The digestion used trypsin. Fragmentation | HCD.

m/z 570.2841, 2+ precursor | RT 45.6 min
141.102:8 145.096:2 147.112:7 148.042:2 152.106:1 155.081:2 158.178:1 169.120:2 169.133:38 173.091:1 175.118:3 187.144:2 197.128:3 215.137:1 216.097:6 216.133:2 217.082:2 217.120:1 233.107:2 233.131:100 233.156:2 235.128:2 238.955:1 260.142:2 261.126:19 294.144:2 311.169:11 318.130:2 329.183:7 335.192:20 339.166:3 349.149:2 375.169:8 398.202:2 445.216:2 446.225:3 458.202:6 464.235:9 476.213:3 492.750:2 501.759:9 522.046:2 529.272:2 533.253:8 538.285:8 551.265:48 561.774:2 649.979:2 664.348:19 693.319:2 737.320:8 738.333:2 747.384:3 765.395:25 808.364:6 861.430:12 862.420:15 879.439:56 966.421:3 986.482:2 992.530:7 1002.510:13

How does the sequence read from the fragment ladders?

The precursor ion at m/z 570.2841 carries charge 2+, so its neutral mass is 1138.554 Da.

Reading from the C-terminal end, the y series starts at water plus a proton (19.018):
y1 147.112: +128.094 = K
y3 335.192: +188.080 = a gap (could be G + M, or S + T, in either order)
y4 464.235: +129.043 = E
y5 551.265: +87.030 = S
y6 664.348: +113.083 = L/I
y7 765.395: +101.047 = T
y8 879.439: +114.044 = N
y9 992.530: +113.091 = L/I
Gap between the last y ion and the whole peptide (MH+): 147.03 = M(+15.99)

b ladder, read from the N-terminal end, beginning with a proton (1.007):
b2 261.126: +260.119 = a gap (could be L/I + M(+15.99), or P + Y, in either order)
b3 375.169: +114.043 = N
b4 476.213: +101.044 = T

Putting the steps together: M(ox)LNTLSE<gap 188.080>K. This is not a full sequence. Any L could be I.

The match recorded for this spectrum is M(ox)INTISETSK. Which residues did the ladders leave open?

TS accounts for the 188.080 gap (calc. 188.080).
Total: 1138.554 Da calculated, 1138.554 Da from the precursor.

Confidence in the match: 0.99
Interpreted peaks: {"147.112": "y1", "335.192": "y3", "464.235": "y4", "551.265": "y5", "664.348": "y6", "765.395": "y7", "879.439": "y8", "992.530": "y9", "261.126": "b2", "375.169": "b3", "476.213": "b4", "216.133": "y2-H2O", "217.120": "y2-NH3", "446.225": "y4-H2O", "533.253": "y5-H2O", "747.384": "y7-H2O", "861.430": "y8-H2O", "862.420": "y8-NH3", "197.128": "b2-CH4SO", "311.169": "b3-CH4SO", "458.202": "b4-H2O", "233.131": "a2", "538.285": "precursor-CH4SO^2", "561.774": "precursor-NH3^2", "187.144": "internal TI-CO", "215.137": "internal TI", "216.097": "internal NT", "217.082": "internal SE", "318.130": "internal SET", "329.183": "internal INT"}